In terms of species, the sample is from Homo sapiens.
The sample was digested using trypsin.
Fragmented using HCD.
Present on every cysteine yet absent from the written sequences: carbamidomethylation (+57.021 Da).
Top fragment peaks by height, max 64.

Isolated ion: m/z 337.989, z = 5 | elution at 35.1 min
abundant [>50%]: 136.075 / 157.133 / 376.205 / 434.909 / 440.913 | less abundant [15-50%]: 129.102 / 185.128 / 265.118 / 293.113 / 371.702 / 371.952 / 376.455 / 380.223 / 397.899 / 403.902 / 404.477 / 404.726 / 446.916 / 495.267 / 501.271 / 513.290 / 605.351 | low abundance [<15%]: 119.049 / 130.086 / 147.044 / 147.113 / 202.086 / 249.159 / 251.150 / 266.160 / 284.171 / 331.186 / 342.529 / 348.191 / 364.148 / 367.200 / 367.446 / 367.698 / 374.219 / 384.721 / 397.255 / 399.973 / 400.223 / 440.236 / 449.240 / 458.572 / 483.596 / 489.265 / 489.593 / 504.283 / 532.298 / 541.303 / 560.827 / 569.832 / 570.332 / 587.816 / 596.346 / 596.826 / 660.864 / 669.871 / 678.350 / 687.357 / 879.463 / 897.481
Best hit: ALYEALKENEKLHK
Est. probability: 0.99
Mods: none; Chemical formula: C76H124N20O23; Intensity explained: 58%; Cleavages seen: 10 of 13
Annotated peaks:
129.102 → y1-18
130.086 → y1-17
136.075 → imm. Y
147.113 → y1
157.133 → a2
185.128 → b2
251.150 → internal LH
265.118 → internal YE-28
266.160 → y2-18
284.171 → y2
293.113 → internal YE
342.529 → y8^3+
348.191 → b3
364.148 → internal YEA
376.205 → y6-17^2+
380.223 → y9^3+
384.721 → y6^2+
397.255 → y3
403.902 → y10^3+
440.236 → y7-18^2+
446.916 → y11^3+
449.240 → y7^2+
501.271 → y12^3+
504.283 → y8-18^2+
513.290 → y8^2+
560.827 → y9-18^2+
569.832 → y9^2+
570.332 → y9^2+ M+1
596.346 → y10-18^2+
605.351 → y10^2+
660.864 → y11-18^2+
669.871 → y11^2+
879.463 → y7-18
897.481 → y7